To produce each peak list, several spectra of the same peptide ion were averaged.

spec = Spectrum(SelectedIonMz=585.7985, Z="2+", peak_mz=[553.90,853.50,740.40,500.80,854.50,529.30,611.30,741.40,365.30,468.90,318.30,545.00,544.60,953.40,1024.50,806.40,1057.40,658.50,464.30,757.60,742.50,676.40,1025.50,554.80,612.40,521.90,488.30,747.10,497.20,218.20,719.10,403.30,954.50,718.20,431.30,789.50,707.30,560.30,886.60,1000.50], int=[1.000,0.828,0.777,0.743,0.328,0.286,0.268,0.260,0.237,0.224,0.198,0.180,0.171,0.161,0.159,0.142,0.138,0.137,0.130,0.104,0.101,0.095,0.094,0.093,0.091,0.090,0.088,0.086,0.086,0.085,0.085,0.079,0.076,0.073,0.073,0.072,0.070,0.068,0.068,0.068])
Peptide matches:
1. LGM[Oxidation]LEM[Oxidation]VFAK (prob. 99%)
Modified residues: oxidation on M3 and oxidation on M6
Elemental formula: C52H87N11O15S2
Theoretical neutral mass: 1169.5825 Da
Protein: Phosphoenolpyruvate carboxylase (ppc, P00864)
Species: Escherichia coli
Residues the ladder does not order: none
Annotation:
* 218.20 = y2
* 318.30 = b3
* 365.30 = y3
* 403.30 = a4
* 431.30 = b4
* 464.30 = y4
* 500.80 = y8++
* 529.30 = y9++
* 560.30 = b5
* 611.30 = y5
* 612.40 = y5 13C
* 707.30 = b6
* 740.40 = y6
* 741.40 = y6 13C
* 806.40 = b7
* 853.50 = y7
* 854.50 = y7 13C
* 953.40 = b8
* 954.50 = b8 13C
* 1000.50 = y8
* 1024.50 = b9
* 1025.50 = b9 13C
* 1057.40 = y9

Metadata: The sample was prepared from Escherichia coli. Fragment ions were generated by CID. The fragment scans are low resolution (about ±0.5 m/z).